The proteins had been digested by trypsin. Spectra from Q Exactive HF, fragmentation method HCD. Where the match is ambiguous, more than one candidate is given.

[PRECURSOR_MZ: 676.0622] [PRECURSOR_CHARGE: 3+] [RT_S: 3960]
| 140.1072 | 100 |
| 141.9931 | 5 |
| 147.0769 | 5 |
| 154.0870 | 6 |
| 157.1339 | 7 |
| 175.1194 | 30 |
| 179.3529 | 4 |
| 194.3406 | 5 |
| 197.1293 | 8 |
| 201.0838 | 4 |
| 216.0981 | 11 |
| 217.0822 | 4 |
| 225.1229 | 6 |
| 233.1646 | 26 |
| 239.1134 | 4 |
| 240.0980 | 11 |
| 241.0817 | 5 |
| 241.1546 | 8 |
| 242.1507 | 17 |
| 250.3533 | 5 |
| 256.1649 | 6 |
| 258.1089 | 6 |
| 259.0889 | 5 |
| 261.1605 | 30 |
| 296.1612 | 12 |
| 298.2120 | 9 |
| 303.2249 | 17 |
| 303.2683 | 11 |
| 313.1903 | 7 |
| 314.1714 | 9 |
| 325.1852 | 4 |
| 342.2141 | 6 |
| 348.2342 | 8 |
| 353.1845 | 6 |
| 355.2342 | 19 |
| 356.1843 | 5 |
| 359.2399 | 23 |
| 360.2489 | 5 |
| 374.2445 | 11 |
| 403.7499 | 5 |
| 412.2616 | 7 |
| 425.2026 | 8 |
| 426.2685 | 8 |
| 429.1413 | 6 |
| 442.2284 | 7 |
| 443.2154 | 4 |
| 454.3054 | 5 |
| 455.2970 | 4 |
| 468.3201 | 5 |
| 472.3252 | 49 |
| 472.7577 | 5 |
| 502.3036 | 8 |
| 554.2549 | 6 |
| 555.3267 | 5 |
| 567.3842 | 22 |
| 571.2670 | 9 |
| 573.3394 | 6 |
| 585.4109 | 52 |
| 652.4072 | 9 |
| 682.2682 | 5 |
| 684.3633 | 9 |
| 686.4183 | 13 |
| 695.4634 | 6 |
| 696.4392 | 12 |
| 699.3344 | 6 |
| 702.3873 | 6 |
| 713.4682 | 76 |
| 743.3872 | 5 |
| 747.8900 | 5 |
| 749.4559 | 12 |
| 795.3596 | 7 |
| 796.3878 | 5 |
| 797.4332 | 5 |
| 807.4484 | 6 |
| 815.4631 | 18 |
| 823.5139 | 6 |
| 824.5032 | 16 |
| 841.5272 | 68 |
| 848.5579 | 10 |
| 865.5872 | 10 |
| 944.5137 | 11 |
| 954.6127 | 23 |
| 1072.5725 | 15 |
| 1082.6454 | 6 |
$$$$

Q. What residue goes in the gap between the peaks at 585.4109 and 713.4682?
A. Here the gap is 128.0573, a match for glutamine (Q) with its residue mass of 128.0586.

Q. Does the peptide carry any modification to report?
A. Yep: propionylation on K5 and propionylation on K14.

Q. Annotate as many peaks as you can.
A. 175.1194: y1 +R, 359.2399: y2 +K[+56.0262], 472.3252: y3 +L, 585.4109: y4 +I, 713.4682: y5 +Q, 841.5272: y6 +Q, 954.6127: y7 +L, 261.1605: b2 +LF, 374.2445: b3 +I, 502.3036: b4 +Q, 686.4183: b5 +K[+56.0262], 815.4631: b6 +E, 944.5137: b7 +E, 472.7577: b7 2+, 1072.5725: b8 +Q, 342.2141: y2-NH3, 455.2970: y3-NH3, 696.4392: y5-NH3, 824.5032: y6-NH3, 233.1646: a2, 240.0980: int. EQ-H2O, 242.1507: int. IQ, 258.1089: int. EQ, 296.1612: int. K[+56.0262]E-H2O, 298.2120: int. LK[+56.0262], 313.1903: int. QK[+56.0262], 314.1714: int. K[+56.0262]E, 355.2342: int. QIL, 425.2026: int. K[+56.0262]EE-H2O, 426.2685: int. IQK[+56.0262], 442.2284: int. QK[+56.0262]E, 443.2154: int. K[+56.0262]EE, 573.3394: int. FIQK[+56.0262]

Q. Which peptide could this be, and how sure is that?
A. LFIQK[+56.0262]EEQLQQILK[+56.0262]R, good, 90%

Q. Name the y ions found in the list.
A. y1, y2, y3, y4, y5, y6 and y7.

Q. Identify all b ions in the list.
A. b2, b3, b4, b5, b6, b7 and b8.